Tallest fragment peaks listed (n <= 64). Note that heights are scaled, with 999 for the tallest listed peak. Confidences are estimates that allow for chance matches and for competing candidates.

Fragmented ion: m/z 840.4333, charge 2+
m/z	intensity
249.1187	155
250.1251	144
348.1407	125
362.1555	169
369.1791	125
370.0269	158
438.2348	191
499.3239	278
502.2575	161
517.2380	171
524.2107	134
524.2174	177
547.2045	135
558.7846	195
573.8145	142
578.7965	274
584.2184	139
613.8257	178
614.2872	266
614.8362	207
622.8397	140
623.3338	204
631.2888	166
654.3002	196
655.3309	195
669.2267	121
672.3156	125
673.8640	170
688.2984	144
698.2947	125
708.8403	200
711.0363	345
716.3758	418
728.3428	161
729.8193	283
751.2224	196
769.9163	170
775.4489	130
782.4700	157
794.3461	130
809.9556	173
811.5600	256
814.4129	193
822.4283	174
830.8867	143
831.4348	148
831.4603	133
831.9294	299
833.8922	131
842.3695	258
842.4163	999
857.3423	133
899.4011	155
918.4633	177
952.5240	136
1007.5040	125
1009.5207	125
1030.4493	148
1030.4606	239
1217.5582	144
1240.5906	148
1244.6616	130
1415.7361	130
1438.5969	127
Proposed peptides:
* TFSTPHGGGGPGAGPVGVK, strong, 90%
Mods: none | Calculated monoisotopic mass: 1678.8427 Da | Mass error: +5.6 ppm | Bond coverage: 6 of 18 | Precursor neutral mass: 1678.852 Da
Marked peaks: y(5) = 499.32, y(12) = 952.52, y(14)++ = 573.81, y(17)++ = 716.38, b(2) = 249.12, b(7) = 728.34, b(9) = 842.37, b(10) = 899.40, y(15)-NH3++ = 613.83, b(17)-H2O++ = 708.84, precursor-H2O++ = 831.43, precursor-NH3++ = 831.93

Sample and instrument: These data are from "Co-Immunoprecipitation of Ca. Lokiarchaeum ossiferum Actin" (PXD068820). Species of origin: Candidatus Lokiarchaeum ossiferum. Experimental condition: material: formaldehyde-crosslinked cell lysate; treatment: IgG beads (control); extract: immunoprecipitation, on-bead digest. Cleavage enzyme: trypsin. Spectra were acquired on timsTOF HT.